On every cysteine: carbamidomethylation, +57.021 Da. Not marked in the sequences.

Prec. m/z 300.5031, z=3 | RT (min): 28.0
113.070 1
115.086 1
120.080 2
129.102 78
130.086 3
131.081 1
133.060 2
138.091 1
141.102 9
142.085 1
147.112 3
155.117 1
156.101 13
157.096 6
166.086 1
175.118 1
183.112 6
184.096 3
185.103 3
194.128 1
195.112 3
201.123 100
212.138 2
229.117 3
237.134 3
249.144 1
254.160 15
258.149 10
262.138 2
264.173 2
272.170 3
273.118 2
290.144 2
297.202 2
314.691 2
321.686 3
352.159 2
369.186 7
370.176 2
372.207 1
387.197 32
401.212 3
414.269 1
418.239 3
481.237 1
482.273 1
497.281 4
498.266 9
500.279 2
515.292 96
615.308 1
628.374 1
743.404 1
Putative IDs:
- GVDIPRDK (very strong)
Theoretical neutral mass: 898.4872 Da | Precursor mass error: +0.3 ppm | Bond coverage: 6 of 7 | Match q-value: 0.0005 | Protein: Small ribosomal subunit protein uS13 (rpsM, P20282) | Location: 6-13 | Measured neutral mass: 898.487 Da | Stretches of unproven order: G1-V2
Assigned peaks:
a2	129.102
y1-17	130.086
y1	147.112
b2	157.096
int. DI-28	201.123
int. DI	229.117
y4-18(2+)	249.144
int. PR	254.160
y4(2+)	258.149
y2	262.138
y5(2+)	314.691
int. PRD	369.186
y6(2+)	372.207
y3-17	401.212
y3	418.239
int. DIPR	482.273
y4-18	497.281
y4-17	498.266
y4	515.292
y5	628.374
y6	743.404

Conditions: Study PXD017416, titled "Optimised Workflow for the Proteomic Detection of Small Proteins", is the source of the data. The sample material stems from Bacillus subtilis subsp. subtilis str. 168. Experimental condition: strain: 168 trp+; material: cells (intracellular proteins); extract: Lys-C digest; method: Q Exactive, HCD. These are HCD spectra.